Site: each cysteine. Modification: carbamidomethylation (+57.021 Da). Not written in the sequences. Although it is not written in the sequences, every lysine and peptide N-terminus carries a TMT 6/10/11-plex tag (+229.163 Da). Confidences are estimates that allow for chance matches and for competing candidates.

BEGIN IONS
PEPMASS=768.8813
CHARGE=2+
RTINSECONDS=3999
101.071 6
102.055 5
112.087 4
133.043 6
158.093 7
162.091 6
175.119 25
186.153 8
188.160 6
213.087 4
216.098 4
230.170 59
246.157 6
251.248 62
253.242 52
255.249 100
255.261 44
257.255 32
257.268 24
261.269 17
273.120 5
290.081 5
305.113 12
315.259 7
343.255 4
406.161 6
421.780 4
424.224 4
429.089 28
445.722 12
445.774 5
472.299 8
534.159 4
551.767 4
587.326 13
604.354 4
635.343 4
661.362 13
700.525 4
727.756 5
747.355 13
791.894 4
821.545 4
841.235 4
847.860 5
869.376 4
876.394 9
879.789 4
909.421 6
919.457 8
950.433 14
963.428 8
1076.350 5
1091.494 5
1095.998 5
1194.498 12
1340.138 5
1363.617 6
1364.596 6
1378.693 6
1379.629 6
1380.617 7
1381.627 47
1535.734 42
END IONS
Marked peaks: y1 = 175.119; y2 = 246.157; y6 = 661.362; y8 = 950.433; y10 = 1194.498; b1 = 343.255; b2 = 472.299; b3 = 587.326; b4 = 747.355; b5 = 876.394; b6 = 963.428; b7 = 1091.494; y1-NH3 = 158.093; a1 = 315.259; imm Q = 101.071; imm E = 102.055; imm R-NH3 = 112.087; imm C(cam) = 133.043; whole tag = 230.170
Possible identities:
#1 IEDCESQTVAR, probability 99%
Chemical formula: C59[13C]4H106N17[15N]O24S; Precursor mass error: +1.8 ppm; Intensity explained: 26%; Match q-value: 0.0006; Measured neutral mass: 1535.748 Da

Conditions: The sample comes from Cyprinodon variegatus. Peptides were produced with trypsin as the protease. Run on LTQ Orbitrap Elite.